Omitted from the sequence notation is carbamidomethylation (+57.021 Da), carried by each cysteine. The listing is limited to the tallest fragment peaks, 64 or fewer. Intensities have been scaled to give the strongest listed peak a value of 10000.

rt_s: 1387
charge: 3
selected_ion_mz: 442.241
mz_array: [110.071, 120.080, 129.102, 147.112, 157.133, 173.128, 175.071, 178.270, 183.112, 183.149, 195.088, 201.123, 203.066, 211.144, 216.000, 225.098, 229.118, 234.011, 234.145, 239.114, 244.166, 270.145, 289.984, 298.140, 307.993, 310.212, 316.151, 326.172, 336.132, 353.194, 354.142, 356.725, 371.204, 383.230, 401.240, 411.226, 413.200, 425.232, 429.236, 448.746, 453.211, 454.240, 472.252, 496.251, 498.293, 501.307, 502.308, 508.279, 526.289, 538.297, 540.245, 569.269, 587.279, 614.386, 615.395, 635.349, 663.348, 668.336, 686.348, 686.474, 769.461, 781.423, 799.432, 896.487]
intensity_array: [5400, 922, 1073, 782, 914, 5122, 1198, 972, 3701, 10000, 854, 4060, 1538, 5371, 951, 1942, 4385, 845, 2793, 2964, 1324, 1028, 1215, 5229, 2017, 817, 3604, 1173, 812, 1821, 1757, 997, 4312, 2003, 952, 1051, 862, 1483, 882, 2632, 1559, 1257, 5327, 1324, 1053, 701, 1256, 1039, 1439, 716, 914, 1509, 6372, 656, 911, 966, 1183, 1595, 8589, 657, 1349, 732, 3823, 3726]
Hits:
1) LDSLPLVDTHSK	99%
Calculated monoisotopic mass: 1323.7034 Da; Share of listed intensity explained: 74%; Protein match: Vimentin (VIM, P08670); Location: 428-439; Observed mass: 1323.701 Da; Termini: one end was not made by the enzyme; Residues the ladder does not order: L1-D2
Peak annotations:
- 110.071: imm H
- 129.102: y1-H2O
- 147.112: y1
- 175.071: internal DS-CO
- 183.149: internal LP-CO
- 201.123: a2
- 203.066: internal DS
- 211.144: internal LP
- 225.098: internal HS
- 229.118: b2
- 234.145: y2
- 239.114: internal TH
- 298.140: b3-H2O
- 310.212: internal PLV
- 316.151: b3
- 336.132: internal DTH-H2O
- 353.194: y3-H2O
- 354.142: internal DTH
- 371.204: y3
- 401.240: a4
- 411.226: b4-H2O
- 429.236: b4
- 448.746: y8^2+
- 453.211: internal VDTH
- 454.240: y4-H2O
- 472.252: y4
- 498.293: a5
- 508.279: b5-H2O
- 526.289: b5
- 569.269: y5-H2O
- 587.279: y5
- 663.348: internal PLVDTH
- 668.336: y6-H2O
- 686.348: y6
- 781.423: y7-H2O
- 799.432: y7
- 896.487: y8

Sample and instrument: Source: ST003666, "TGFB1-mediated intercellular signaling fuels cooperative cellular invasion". Species sampled: Homo sapiens. Sample conditions: material: conditioned medium; strain: leader subpopulation. Enzyme: trypsin. Data were collected with HCD fragmentation on Thermo Orbitrap Fusion Lumos Tribrid.